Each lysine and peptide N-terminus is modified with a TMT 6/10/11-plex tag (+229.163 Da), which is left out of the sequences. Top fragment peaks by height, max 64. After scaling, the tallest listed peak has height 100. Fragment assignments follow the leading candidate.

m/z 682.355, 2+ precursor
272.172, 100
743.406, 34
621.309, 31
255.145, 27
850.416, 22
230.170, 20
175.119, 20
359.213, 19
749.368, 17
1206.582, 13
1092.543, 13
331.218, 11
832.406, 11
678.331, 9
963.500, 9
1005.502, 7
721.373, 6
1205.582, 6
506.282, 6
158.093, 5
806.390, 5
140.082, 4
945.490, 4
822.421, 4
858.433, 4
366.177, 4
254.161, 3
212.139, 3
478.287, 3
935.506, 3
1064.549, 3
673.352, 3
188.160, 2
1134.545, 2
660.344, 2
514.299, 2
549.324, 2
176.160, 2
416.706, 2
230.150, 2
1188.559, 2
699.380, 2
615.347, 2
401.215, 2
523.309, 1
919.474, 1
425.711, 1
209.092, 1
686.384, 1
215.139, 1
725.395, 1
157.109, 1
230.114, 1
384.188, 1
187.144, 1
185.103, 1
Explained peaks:
175.119,y1
272.172,y2
401.215,y3
514.299,y4
615.347,y5
686.384,y6
743.406,y7
858.433,y8
1005.502,y9
359.213,b1
506.282,b2
621.309,b3
678.331,b4
749.368,b5
850.416,b6
963.500,b7
1092.543,b8
157.109,y1-H2O
158.093,y1-NH3
254.161,y2-H2O
255.145,y2-NH3
384.188,y3-NH3
725.395,y7-H2O
832.406,b6-H2O
945.490,b7-H2O
331.218,a1
478.287,a2
721.373,a5
822.421,a6
935.506,a7
1064.549,a8
673.352,p-H2O++
187.144,TL-CO internal
215.139,TL internal
230.114,GAT internal
230.170,cleaved tag
Top candidate: EFDGATLEPR (confidence 0.99)
Elemental formula: C57[13C]4H95N14[15N]O20
Calculated monoisotopic mass: 1362.6982 Da
Cleavages seen: 9 of 9
Protein's organism: Drosophila melanogaster

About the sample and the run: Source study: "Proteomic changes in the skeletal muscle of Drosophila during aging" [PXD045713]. The sample was obtained from Drosophila melanogaster. Recorded for this sample: run type: fraction series; strain: w1118; material: thorax (skeletal muscle), male; mixed conditions: age 1 week and 8 weeks; fraction: 1. The digesting enzyme was trypsin. Acquired on Orbitrap Fusion with HCD.